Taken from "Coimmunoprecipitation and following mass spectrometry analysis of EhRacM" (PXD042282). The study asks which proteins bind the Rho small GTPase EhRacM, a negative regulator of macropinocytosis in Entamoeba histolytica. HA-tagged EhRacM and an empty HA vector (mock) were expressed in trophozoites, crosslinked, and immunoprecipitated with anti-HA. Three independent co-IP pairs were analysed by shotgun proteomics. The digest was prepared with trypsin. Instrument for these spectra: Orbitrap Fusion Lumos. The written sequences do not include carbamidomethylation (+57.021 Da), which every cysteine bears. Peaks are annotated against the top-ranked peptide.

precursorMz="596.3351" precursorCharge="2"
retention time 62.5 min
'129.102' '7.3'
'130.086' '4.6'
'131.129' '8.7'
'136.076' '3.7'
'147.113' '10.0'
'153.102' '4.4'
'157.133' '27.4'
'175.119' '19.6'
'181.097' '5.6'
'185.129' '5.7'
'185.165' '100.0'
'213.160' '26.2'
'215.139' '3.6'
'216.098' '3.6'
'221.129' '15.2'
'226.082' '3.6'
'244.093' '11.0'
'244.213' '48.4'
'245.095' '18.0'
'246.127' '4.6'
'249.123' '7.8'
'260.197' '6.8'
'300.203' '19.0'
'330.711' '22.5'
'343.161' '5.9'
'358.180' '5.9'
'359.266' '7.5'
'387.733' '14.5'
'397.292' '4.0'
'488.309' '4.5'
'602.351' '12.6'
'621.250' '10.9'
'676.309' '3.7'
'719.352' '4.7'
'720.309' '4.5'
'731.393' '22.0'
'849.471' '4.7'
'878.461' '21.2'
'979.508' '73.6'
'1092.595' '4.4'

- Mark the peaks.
  m/z 147.113: y1
m/z 260.197: y2
m/z 359.266: y3
m/z 488.309: y4
m/z 602.351: y5
m/z 731.393: y6
m/z 878.461: y7
m/z 979.508: y8
m/z 1092.595: y9
m/z 213.160: b2
m/z 129.102: y1-18
m/z 130.086: y1-17
m/z 185.165: a2
m/z 215.139: internal-IT
m/z 216.098: internal-EN-28
m/z 221.129: internal-TF-28
m/z 226.082: internal-EN-18
m/z 244.093: internal-EN
m/z 249.123: internal-TF
m/z 343.161: internal-NEV

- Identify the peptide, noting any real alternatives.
  VITFENEVLK
Chance of being right: 99%